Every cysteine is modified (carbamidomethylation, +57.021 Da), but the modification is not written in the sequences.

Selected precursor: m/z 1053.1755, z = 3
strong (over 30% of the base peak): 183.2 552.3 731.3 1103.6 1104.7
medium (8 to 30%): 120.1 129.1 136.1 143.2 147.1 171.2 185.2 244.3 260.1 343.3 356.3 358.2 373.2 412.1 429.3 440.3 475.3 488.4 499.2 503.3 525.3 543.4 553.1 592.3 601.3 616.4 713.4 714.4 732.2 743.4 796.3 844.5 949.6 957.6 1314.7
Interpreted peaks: 1103.6 = y10+; 552.3 = y10++; 1104.7 = y10+ isotope; 373.2 = y3+; 136.1 = imm(Y); 120.1 = imm(F); 796.3 = b7-NH3+; 356.3 = y3-NH3+; 429.3 = b4-NH3+; 949.6 = y8+; 129.1 = y1-H2O+; 260.1 = y2+; 743.4 = y14++; 592.3 = b5-NH3+; 488.4 = y4+; 601.3 = y5+; 147.1 = y1+; 475.3 = y8++; 844.5 = y7-H2O+; 543.4 = b10++ or y10-H2O++
Matches:
* QTTDYGFGQSTCVGIGGDPIPGSNFIDILK (90%)
Modifications: only the fixed ones; Formula: C139H213N35O47S; Monoisotopic mass: 3156.5074 Da; Mass error: -0.9 ppm; Backbone bonds with an ion: 8 of 29

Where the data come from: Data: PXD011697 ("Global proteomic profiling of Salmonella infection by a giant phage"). Digestion protease: trypsin. Recorded on Orbitrap Fusion Lumos. MS2 resolution: low (0.5 m/z tolerance).